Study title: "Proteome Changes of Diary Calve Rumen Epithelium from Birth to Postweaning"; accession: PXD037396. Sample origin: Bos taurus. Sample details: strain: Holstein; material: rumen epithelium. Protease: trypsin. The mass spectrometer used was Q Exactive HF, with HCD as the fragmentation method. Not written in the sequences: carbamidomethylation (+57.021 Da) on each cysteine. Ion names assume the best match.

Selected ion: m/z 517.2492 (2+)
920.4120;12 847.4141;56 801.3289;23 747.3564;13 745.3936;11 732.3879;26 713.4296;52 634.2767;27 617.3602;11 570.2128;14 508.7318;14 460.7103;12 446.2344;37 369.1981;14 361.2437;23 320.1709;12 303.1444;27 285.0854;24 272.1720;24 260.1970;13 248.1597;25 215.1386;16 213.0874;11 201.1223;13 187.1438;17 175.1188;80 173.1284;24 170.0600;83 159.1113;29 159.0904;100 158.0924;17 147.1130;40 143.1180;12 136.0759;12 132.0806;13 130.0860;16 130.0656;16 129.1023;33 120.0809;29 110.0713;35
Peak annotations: 147.1130 = y1, 260.1970 = y2, 361.2437 = y3, 617.3602 = y5, 732.3879 = y6, 847.4141 = y7, 129.1023 = y1-H2O, 130.0860 = y1-NH3, 508.7318 = precursor-NH3 2+, 159.0904 = Imm-W
Rank 1: WDDQQTIK
ID confidence: 0.99
Next best: none close
PTMs: none | Precursor mass error: -3.7 ppm | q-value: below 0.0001 | Measured neutral mass: 1032.484 Da | Residues whose order the peaks leave open: none